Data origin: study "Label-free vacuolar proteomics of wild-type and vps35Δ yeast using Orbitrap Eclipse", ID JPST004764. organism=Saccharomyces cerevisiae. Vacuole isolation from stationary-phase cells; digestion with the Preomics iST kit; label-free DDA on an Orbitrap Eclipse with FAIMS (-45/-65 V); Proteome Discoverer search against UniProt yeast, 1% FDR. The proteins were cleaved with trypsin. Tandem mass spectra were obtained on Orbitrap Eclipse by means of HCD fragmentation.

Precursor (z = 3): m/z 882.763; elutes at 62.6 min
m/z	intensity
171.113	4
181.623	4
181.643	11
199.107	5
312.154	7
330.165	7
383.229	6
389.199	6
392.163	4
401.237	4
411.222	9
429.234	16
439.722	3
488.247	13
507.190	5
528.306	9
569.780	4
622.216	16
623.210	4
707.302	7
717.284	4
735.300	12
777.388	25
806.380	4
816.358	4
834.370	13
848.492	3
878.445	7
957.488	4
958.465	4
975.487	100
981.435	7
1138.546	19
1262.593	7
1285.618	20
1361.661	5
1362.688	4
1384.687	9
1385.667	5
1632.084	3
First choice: ESLVVPFM(ox)DDIVFYPTPNEVYR
Certainty: 90%
Formula: C123H180N26O37S
Calculated monoisotopic mass: 2645.2723 Da
Share of listed intensity explained: 77%
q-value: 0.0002
Protein match: Nucleus-vacuole junction protein 2 (NVJ2, Q06833)
Position in protein: 482-503
Species: Saccharomyces cerevisiae
Observed mass: 2645.267 Da
Fragment matches: 777.388: y6, 389.199: y6 2+, 439.722: y7 2+, 975.487: y8, 488.247: y8 2+, 1138.546: y9, 569.780: y9 2+, 1285.618: y10, 1384.687: y11, 330.165: b3, 429.234: b4, 528.306: b5, 1262.593: b11, 1361.661: b12, 958.465: y8-NH3, 312.154: b3-H2O, 411.222: b4-H2O, 401.237: a4, 171.113: PT-CO internal, 199.107: PT internal, 392.163: PFM(ox) internal, 507.190: PFM(ox)D internal, 622.216: PFM(ox)DD internal, 735.300: PFM(ox)DDI internal